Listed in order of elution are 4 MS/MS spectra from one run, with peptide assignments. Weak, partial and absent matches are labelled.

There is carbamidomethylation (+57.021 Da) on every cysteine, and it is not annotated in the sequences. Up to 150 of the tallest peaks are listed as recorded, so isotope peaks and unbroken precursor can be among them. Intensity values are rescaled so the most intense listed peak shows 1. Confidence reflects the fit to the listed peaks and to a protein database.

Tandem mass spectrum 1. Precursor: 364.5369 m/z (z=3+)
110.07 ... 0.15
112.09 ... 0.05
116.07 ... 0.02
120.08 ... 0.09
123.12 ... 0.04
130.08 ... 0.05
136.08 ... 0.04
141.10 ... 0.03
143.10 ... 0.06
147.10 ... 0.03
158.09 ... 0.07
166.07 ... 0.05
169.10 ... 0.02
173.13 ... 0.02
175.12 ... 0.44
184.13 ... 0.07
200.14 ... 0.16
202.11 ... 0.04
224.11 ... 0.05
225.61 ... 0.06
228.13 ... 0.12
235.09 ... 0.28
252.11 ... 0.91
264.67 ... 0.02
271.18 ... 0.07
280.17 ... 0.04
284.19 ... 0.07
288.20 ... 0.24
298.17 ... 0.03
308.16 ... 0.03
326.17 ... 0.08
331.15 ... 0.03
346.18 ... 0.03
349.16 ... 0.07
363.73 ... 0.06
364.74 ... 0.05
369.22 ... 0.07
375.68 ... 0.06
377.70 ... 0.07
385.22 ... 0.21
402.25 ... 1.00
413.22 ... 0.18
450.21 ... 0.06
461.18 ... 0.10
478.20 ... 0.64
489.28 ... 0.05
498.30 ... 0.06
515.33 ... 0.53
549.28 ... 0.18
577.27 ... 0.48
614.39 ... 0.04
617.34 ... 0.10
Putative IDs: {"NHPEVLNIR": "secure"}
Fragment assignments:
  175.12 y1
  288.20 y2
  402.25 y3
  515.33 y4
  489.28 y8^2+
  252.11 b2
  349.16 b3
  478.20 b4
  577.27 b5
  158.09 y1-NH3
  271.18 y2-NH3
  385.22 y3-NH3
  498.30 y4-NH3
  235.09 b2-NH3
  331.15 b3-H2O
  461.18 b4-NH3
  224.11 a2
  450.21 a4
  549.28 a5
  200.14 int. LN-CO
  228.13 int. LN
  308.16 int. PEV-H2O
  326.17 int. PEV
  110.07 imm. H

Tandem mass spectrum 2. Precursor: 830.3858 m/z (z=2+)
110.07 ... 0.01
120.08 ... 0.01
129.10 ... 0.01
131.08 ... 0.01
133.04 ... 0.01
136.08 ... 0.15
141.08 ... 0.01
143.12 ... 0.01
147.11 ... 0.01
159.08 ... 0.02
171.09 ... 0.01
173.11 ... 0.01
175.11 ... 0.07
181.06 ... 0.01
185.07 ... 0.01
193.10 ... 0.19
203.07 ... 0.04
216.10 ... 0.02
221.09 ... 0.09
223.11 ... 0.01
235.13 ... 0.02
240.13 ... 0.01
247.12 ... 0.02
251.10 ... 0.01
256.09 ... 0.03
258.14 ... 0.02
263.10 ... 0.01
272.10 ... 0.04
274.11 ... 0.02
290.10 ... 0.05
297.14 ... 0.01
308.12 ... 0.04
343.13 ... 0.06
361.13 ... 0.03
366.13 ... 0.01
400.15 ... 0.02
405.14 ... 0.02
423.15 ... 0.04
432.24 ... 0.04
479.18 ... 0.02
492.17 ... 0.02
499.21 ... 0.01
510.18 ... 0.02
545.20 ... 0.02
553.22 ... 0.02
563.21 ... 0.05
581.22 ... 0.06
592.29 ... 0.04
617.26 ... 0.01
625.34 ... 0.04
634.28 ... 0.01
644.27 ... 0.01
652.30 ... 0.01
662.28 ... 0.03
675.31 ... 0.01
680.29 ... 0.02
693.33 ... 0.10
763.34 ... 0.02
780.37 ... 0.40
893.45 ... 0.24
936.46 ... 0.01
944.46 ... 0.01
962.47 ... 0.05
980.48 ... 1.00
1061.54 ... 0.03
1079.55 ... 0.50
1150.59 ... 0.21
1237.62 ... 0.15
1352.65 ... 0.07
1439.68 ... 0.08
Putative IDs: {"GYSDSAVSLSTCSGLR": "secure"}
Fragment assignments:
  592.29 y5
  693.33 y6
  780.37 y7
  893.45 y8
  980.48 y9
  1079.55 y10
  1150.59 y11
  1237.62 y12
  1352.65 y13
  1439.68 y14
  221.09 b2
  308.12 b3
  423.15 b4
  510.18 b5
  581.22 b6
  680.29 b7
  763.34 y7-NH3
  962.47 y9-H2O
  1061.54 y10-H2O
  405.14 b4-H2O
  492.17 b5-H2O
  563.21 b6-H2O
  662.28 b7-H2O
  193.10 a2
  553.22 a6
  652.30 a7
  203.07 int. SD
  251.10 int. YS
  256.09 int. DSA-H2O
  274.11 int. DSA
  361.13 int. SDSA
  366.13 int. YSD
  133.04 imm. C(cam)
  136.08 imm. Y

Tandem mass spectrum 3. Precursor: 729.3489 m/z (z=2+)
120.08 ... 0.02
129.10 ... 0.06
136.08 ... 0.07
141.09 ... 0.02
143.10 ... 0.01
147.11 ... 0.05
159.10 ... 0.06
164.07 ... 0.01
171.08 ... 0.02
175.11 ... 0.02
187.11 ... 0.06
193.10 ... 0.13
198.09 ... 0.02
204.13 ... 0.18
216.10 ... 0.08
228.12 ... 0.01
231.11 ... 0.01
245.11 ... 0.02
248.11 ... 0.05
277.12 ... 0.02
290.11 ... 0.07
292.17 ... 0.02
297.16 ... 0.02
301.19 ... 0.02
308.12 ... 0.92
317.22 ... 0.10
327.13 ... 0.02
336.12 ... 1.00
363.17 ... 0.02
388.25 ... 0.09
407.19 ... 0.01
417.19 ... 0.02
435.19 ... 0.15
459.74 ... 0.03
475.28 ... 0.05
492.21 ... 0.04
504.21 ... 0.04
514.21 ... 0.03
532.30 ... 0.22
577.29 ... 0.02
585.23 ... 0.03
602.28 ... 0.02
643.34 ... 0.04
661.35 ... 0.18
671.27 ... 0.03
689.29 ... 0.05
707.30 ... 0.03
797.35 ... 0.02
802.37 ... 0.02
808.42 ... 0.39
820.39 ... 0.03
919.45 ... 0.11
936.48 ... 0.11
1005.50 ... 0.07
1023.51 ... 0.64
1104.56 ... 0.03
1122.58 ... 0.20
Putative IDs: no confident match

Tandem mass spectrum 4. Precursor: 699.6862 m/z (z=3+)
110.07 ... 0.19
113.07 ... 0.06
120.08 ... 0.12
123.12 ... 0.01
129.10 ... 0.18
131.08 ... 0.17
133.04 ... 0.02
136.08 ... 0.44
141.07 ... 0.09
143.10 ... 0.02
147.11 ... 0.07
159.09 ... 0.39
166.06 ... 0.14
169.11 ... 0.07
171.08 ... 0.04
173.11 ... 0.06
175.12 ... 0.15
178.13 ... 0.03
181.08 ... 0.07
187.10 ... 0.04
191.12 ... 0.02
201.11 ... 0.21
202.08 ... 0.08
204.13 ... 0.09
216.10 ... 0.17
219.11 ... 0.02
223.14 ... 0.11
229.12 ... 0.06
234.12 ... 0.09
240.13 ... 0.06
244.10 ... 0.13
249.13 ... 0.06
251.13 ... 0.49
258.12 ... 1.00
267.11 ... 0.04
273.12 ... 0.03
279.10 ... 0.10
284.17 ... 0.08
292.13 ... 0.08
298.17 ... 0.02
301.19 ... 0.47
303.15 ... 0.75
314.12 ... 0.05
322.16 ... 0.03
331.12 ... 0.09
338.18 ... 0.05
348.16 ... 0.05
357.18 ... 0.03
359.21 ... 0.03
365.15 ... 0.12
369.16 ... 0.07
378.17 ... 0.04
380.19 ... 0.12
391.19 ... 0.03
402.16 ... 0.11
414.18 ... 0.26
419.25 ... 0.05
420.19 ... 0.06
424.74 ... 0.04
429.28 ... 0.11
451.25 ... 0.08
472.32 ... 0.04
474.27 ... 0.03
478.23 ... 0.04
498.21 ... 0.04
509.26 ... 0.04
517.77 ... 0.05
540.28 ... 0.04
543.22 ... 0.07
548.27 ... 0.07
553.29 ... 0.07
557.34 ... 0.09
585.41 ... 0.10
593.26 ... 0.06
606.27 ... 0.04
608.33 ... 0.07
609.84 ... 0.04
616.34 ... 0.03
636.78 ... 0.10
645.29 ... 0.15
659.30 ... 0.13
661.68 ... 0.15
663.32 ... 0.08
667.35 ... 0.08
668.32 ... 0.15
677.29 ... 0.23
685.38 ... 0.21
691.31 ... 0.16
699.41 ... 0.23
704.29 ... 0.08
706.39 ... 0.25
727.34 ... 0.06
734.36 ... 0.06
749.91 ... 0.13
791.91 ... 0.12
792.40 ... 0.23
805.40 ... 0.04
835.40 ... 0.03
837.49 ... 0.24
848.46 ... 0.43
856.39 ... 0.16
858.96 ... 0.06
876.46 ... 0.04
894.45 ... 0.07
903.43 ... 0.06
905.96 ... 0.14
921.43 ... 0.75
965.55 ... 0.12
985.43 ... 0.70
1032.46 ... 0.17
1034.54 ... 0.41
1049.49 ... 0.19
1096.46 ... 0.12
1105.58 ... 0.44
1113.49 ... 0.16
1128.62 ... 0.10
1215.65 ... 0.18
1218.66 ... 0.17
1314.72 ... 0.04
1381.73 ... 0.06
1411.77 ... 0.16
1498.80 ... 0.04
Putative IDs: {"ASQDINSYLSWFQQKPGK": "secure"}
Fragment assignments:
  147.11 y1
  204.13 y2
  301.19 y3
  429.28 y4
  557.34 y5
  1105.58 y9
  553.29 y9^2+
  1218.66 y10
  609.84 y10^2+
  1381.73 y11
  791.91 y13^2+
  905.96 y15^2+
  402.16 b4
  131.08 a2
  120.08 imm. F
  136.08 imm. Y

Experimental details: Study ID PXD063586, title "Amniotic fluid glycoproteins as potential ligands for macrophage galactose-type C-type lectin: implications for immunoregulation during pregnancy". Species: Homo sapiens. Digestion enzyme: trypsin. Measurements were performed with Orbitrap Exploris 480 as the instrument.